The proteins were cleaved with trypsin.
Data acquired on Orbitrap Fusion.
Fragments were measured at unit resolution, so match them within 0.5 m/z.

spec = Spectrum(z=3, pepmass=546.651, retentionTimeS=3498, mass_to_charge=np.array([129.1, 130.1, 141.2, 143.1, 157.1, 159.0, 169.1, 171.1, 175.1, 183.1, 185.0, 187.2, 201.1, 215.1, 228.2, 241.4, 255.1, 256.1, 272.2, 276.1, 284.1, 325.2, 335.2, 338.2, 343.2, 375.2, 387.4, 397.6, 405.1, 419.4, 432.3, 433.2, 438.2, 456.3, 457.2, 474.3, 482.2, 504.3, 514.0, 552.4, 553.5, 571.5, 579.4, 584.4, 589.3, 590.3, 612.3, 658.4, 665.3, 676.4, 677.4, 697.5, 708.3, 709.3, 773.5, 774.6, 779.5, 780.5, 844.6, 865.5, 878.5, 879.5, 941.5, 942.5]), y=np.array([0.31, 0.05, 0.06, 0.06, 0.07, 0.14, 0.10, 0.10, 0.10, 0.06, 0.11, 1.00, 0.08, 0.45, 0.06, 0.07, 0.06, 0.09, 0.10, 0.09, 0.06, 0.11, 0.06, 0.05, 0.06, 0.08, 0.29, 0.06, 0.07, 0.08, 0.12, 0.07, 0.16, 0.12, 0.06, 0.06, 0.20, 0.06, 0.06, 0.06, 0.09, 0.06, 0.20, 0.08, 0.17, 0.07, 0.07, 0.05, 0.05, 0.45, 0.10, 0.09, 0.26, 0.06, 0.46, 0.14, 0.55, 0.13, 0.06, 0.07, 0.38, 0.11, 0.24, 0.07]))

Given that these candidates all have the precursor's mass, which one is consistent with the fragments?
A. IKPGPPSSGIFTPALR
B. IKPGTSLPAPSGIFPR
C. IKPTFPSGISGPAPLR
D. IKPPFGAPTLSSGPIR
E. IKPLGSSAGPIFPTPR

The answer is IKPGTSLPAPSGIFPR, option B. b and y ion matches: 7 for A, 18 for B, 7 for C, 3 for D and 5 for E.

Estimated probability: 99%
Interpreted peaks: 175.1 (y1) | 272.2 (y2) | 419.4 (y3) | 589.3 (y5) | 676.4 (y6) | 773.5 (y7) | 387.4 (y7^2) | 844.6 (y8) | 941.5 (y9) | 571.5 (y11^2) | 584.4 (b6) | 697.5 (b7) | 865.5 (b9) | 482.2 (b10^2) | 255.1 (y2-NH3) | 658.4 (y6-H2O) | 590.3 (y5+i) | 677.4 (y6+i) | 774.6 (y7+i) | 942.5 (y9+i)